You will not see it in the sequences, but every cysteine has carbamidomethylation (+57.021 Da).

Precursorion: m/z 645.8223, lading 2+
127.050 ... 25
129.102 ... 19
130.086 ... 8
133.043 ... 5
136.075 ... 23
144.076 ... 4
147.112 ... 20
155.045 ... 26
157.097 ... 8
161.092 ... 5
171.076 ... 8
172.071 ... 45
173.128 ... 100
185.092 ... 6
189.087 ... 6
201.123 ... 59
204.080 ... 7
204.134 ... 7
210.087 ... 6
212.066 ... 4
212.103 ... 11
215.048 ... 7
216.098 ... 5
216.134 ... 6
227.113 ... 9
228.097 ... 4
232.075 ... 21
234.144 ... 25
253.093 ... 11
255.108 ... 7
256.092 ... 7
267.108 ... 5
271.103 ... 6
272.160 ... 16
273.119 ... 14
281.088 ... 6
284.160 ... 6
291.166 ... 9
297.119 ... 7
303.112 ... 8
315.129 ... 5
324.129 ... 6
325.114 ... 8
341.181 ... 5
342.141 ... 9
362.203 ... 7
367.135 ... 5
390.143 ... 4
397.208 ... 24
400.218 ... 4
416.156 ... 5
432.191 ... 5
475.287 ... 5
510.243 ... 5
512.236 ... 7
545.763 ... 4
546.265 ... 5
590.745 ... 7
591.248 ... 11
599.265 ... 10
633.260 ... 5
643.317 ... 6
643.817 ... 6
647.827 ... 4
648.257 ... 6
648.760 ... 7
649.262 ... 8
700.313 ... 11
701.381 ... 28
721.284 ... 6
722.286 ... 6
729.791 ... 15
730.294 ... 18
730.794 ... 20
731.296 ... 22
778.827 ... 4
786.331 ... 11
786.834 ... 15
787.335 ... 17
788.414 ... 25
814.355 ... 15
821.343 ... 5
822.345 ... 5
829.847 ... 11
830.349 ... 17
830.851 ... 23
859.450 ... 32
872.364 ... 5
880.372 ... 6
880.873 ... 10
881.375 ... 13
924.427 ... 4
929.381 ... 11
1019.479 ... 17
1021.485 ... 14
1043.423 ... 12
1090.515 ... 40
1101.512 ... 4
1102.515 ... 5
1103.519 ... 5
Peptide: TVACASPELASGK [near certain, 99%]
Mods: only the fixed ones | Chemical formula: C53H91N15O20S | Theoretical neutral mass: 1289.6286 Da | Bonds covered: 10 of 12 | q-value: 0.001 | Protein: Ribonuclease E (rne, P21513) | Residues: 829-841 | Species: Escherichia coli | Residues the ladder does not order: T1-V2, P7-E8
Assignments:
y1-H2O 129.102
y1-NH3 130.086
C(cam) immonium 133.043
y1 147.112
a2 173.128
b2 201.123
y2 204.134
internal ASG 216.098
b3 272.160
y3 291.166
internal ACA 303.112
y4 362.203
internal ACAS 390.143
internal CASP 416.156
b4 432.191
y5 475.287
y10++ 510.243
y11++ 545.763
y11++ 13C 546.265
y7 701.381
y8 788.414
y9 859.450
y10 1019.479
y11 1090.515

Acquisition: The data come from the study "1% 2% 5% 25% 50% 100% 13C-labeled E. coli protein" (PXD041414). Sample origin: Escherichia coli. Sample conditions: material: cells; medium: M9 minimal medium with glucose; extract: TCA-acetone protein extract, FASP tryptic digest; treatment: 13C-glucose labelling; dose: 5% 13C atom abundance. Peptides were generated by digestion with trypsin. Instrument used: Orbitrap Fusion. Fragmentation used: HCD.